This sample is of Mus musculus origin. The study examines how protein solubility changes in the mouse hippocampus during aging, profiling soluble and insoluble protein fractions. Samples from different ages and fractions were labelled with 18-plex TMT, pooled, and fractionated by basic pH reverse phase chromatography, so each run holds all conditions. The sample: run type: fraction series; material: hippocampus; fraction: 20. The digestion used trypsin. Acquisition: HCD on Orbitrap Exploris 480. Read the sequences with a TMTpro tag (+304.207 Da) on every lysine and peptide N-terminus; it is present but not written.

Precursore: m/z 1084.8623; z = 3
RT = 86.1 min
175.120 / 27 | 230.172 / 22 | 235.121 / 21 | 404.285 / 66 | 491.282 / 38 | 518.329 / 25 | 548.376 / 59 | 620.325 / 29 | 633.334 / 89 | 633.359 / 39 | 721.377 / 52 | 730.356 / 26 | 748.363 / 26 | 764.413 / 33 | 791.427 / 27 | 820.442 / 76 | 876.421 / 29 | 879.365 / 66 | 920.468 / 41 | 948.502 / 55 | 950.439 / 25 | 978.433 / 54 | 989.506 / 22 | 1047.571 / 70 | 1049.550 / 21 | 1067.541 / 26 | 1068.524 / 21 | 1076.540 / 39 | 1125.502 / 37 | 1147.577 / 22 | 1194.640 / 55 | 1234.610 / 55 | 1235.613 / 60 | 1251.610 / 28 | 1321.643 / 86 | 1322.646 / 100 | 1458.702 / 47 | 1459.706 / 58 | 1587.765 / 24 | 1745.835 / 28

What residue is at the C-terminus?
Residue: arginine (R).

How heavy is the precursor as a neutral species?
It comes to 3251.565 Da, via (m/z − 1.00728) × 3.

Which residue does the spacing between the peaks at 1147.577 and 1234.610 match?
With a residue mass of 87.032, serine (S) matches the gap of 87.033.

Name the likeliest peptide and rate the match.
ADETVQTSDGSISAQHSSASLQDSVNASR
Reliability: 99%

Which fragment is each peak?
175.12: y1; 491.28: b2; 620.33: b3; 633.33: y6; 721.38: b4; 730.36: y7-H2O; 748.36: y7; 820.44: b5; 876.42: y8; 948.50: b6; 989.51: y9; 1049.55: b7; 1076.54: y10; 1147.58: y11; 1234.61: y12; 1235.61: y12 M+1; 1251.61: b9; 1321.64: y13; 1322.65: y13 M+1; 1458.70: y14; 1459.71: y14 M+1

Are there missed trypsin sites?
None.